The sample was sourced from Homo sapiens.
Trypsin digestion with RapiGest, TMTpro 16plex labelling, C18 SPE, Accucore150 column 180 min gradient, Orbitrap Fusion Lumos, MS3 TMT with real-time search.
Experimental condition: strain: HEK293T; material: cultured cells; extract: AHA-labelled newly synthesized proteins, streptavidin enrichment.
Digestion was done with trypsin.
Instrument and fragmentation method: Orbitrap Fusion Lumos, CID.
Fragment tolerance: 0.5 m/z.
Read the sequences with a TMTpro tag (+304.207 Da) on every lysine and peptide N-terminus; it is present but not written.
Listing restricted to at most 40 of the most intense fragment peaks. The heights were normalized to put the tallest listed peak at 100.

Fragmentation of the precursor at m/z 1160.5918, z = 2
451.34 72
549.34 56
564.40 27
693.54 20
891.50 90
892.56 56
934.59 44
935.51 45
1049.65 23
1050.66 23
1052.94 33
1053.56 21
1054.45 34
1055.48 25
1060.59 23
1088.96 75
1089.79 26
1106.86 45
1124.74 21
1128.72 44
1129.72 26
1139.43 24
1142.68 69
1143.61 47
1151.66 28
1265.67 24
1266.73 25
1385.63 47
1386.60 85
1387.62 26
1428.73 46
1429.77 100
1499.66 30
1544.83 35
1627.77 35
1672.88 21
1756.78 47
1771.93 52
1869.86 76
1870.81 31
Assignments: 451.34 = y1, 564.40 = y2, 693.54 = y3, 934.59 = y5, 1049.65 = y6, 1265.67 = y8, 1428.73 = y9, 1672.88 = y11, 1771.93 = y12, 549.34 = b2, 1055.48 = b6, 1386.60 = b9, 1499.66 = b10, 1627.77 = b11, 1756.78 = b12, 1869.86 = b13, 1151.66 = precursor-H2O 2+, 1387.62 = b9 M+1, 1870.81 = b13 M+1
Call: EDVQ[+0.9840]DYSEDLQEIK [0.70]
Neutral mass: 2319.169 Da